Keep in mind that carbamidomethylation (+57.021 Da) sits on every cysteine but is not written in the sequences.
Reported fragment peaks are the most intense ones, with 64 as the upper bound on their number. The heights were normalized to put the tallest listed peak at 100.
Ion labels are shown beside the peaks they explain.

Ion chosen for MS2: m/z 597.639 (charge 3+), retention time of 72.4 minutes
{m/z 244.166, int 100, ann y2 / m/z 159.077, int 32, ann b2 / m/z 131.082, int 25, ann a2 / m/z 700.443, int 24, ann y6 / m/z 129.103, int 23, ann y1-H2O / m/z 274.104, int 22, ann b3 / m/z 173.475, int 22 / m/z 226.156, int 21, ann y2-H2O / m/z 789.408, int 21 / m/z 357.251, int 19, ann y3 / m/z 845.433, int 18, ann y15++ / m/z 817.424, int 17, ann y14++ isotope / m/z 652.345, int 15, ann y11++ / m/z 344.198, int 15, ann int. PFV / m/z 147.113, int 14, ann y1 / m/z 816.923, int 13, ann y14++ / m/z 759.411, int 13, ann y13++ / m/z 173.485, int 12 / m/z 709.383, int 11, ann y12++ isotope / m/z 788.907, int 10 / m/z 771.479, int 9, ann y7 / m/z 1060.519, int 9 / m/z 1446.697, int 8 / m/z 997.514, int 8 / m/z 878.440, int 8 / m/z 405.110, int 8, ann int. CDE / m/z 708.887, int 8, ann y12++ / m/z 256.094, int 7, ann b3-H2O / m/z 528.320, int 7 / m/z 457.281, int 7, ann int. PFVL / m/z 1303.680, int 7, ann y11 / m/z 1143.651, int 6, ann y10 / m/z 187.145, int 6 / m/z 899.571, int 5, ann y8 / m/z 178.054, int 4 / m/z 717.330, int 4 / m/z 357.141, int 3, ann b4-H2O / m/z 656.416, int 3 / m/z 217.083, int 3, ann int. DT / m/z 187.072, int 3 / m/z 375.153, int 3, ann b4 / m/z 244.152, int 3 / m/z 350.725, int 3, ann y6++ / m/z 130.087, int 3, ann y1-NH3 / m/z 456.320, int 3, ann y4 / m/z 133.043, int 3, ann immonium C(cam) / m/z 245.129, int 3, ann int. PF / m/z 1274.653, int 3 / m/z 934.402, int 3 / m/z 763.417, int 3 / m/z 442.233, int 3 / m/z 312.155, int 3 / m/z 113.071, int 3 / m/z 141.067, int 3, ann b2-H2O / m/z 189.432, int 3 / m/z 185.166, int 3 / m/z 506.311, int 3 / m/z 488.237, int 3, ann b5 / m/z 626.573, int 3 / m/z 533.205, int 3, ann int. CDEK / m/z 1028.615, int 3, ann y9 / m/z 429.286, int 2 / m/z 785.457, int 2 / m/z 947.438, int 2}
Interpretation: TGDTLCDEKAPFVLPK
Confidence in the match: 0.99
Close rivals: none in contention
Share of listed intensity explained: 75%
Cleavages seen: 14 of 15
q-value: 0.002
Organism: Nitratidesulfovibrio vulgaris
Order not fixed by the main ion series: P11-F12

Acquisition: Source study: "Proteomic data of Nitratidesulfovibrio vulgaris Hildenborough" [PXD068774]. The sample material stems from Nitratidesulfovibrio vulgaris str. Hildenborough. The sample: strain: Hildenborough DSM 644; material: whole cell pellet; treatment: no sulfamethoxazole; dose: 0 µM; medium: hydrogen, acetate, sulfate; time: day 31, late stationary phase; extract: tryptic digest of crude extract. Proteins were proteolysed with trypsin. MS/MS on Orbitrap Fusion, fragmentation by HCD.